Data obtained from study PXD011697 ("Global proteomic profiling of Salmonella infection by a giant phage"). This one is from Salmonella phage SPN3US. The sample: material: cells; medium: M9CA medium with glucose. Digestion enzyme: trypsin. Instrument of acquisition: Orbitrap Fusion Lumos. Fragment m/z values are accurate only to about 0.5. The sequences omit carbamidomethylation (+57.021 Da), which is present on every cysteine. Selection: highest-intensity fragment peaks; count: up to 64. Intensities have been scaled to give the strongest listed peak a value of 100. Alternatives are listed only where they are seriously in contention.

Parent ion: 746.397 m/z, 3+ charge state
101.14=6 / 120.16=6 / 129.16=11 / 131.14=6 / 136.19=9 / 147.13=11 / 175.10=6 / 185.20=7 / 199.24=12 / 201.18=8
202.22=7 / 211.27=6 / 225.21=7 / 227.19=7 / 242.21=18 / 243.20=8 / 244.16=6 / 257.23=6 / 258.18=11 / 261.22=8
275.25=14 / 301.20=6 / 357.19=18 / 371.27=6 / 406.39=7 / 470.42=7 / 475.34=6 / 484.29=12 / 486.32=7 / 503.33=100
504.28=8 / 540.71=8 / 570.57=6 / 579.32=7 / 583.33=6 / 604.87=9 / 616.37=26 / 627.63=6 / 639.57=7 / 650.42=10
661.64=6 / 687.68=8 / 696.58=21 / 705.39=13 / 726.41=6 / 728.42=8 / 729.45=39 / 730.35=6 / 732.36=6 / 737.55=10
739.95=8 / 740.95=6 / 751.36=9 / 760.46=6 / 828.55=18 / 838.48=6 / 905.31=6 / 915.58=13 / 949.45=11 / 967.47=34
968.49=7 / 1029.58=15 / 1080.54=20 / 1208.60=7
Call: LQEAHATSELQNSVLLPMQK, probable
Modifications: none
Chemical formula: C96H161N27O32S
Theoretical neutral mass: 2236.1522 Da
Intensity explained: 66%
Bonds covered: 15 of 19
Residues whose order the peaks leave open: L1-Q2, A4-A6, P17-M18
Marked peaks:
| m/z | ion |
|---|---|
| 129.16 | y1-H2O |
| 147.13 | y1 |
| 225.21 | b2-NH3 |
| 242.21 | b2 |
| 257.23 | y2-H2O |
| 258.18 | y2-NH3 |
| 275.25 | y2 |
| 371.27 | b3 |
| 484.29 | b9(2+) |
| 486.32 | y4-NH3 |
| 503.33 | y4 |
| 504.28 | y4 13C |
| 540.71 | b10(2+) |
| 604.87 | b11(2+) |
| 616.37 | y5 |
| 650.42 | b6 |
| 696.58 | b13-H2O(2+) |
| 705.39 | b13(2+) |
| 729.45 | y6 |
| 730.35 | y6 13C |
| 751.36 | b7 |
| 828.55 | y7 |
| 838.48 | b8 |
| 915.58 | y8 |
| 949.45 | b9-H2O |
| 967.47 | b9 |
| 968.49 | b9 13C |
| 1029.58 | y9 |
| 1080.54 | b10 |
| 1208.60 | b11 |